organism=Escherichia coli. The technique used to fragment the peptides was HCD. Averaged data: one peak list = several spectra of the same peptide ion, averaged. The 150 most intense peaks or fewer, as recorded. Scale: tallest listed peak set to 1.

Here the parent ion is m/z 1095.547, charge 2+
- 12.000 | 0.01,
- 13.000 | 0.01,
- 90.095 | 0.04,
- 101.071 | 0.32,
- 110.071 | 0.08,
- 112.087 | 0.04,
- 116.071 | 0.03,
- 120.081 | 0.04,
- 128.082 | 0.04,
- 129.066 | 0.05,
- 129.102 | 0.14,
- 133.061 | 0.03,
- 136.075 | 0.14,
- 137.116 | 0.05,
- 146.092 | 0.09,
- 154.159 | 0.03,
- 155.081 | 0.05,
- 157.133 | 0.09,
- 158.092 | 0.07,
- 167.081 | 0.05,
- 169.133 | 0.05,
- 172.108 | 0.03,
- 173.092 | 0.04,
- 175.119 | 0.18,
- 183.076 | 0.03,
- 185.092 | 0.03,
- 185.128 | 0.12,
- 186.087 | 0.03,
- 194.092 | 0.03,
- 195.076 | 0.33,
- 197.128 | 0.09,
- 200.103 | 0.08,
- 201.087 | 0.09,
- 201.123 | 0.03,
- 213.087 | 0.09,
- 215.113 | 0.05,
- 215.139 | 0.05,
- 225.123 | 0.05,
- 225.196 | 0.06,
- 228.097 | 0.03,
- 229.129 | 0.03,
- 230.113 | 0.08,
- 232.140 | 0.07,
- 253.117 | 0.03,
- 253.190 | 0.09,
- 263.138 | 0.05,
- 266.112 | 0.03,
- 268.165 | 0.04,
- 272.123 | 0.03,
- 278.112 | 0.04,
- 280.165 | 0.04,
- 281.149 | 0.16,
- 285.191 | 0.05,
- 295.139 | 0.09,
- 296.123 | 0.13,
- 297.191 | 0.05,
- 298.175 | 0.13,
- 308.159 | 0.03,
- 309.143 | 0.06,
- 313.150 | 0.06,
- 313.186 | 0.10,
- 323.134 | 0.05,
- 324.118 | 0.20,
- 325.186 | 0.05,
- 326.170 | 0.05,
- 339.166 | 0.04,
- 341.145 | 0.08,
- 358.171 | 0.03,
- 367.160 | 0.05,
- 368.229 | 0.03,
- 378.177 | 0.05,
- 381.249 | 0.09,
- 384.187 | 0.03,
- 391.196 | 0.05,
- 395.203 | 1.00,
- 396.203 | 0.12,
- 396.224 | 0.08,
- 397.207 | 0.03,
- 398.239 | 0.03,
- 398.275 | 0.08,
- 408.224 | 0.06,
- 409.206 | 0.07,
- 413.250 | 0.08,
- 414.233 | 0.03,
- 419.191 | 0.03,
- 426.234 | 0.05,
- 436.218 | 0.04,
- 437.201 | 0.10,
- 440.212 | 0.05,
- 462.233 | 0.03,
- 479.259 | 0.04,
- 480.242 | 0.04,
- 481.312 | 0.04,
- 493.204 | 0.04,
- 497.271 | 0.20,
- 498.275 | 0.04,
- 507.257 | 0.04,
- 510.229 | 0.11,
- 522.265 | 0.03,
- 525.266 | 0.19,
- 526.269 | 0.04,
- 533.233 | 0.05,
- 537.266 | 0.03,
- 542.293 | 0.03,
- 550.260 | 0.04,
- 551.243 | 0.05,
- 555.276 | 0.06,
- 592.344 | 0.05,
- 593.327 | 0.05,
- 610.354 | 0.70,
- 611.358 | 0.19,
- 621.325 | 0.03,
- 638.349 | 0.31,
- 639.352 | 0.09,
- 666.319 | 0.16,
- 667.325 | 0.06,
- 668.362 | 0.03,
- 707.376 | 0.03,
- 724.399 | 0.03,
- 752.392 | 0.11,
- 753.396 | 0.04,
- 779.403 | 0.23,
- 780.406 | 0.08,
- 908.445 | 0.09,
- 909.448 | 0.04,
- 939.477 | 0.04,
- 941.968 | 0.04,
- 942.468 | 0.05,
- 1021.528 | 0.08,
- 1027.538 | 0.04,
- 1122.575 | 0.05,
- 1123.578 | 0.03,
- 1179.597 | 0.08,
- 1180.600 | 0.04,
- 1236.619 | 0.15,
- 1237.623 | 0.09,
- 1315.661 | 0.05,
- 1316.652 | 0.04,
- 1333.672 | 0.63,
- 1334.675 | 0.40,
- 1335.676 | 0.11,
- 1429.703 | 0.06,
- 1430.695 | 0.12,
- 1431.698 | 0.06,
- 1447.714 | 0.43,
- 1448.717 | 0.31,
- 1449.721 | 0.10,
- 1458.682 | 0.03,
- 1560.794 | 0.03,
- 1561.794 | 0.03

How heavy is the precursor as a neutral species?
Mass (neutral) 2189.079 Da, computed as (m/z − 1.00728) × 2.

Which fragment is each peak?
175.119 y1 +R, 232.140 y2 +G, 395.203 y3 +Y, 510.229 y4 +D, 666.319 y6 +GV, 779.403 y7 +L, 908.445 y8 +E, 1021.528 y9 +L, 1122.575 y10 +T, 1179.597 y11 +G, 1236.619 y12 +G, 1333.672 y13 +P, 1447.714 y14 +N, 1560.794 y15 +I, 185.128 b2 +LA, 313.186 b3 +Q, 158.092 y1-NH3, 215.113 y2-NH3, 378.177 y3-NH3, 493.204 y4-NH3, 1315.661 y13-H2O, 1429.703 y14-H2O, 1430.695 y14-NH3, 157.133 a2, 285.191 a3, 272.123 internal GVD, 313.150 internal PGGT, 325.186 internal INP, 426.234 internal PGGTL, 555.276 internal PGGTLE, 101.071 imm Q, 112.087 imm R-NH3, 136.075 imm Y, 396.203 y3 isotope, 397.207 y3 2nd isotope, 667.325 y6 isotope, 780.406 y7 isotope, 909.448 y8 isotope, 1123.578 y10 isotope, 1180.600 y11 isotope, 1237.623 y12 isotope, 1316.652 y13-H2O isotope, 1334.675 y13 isotope, 1335.676 y13 2nd isotope, 1431.698 y14-NH3 isotope, 1448.717 y14 isotope, 1449.721 y14 2nd isotope, 1561.794 y15 isotope

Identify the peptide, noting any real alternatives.
LAQM[Carbamidomethyl]EINPGGTLELGVDYGR
Probability: 85%
Runners-up: LAQME[Carbamidomethyl]INPGGTLELGVDYGR 10%
The doubt is over which residue is modified.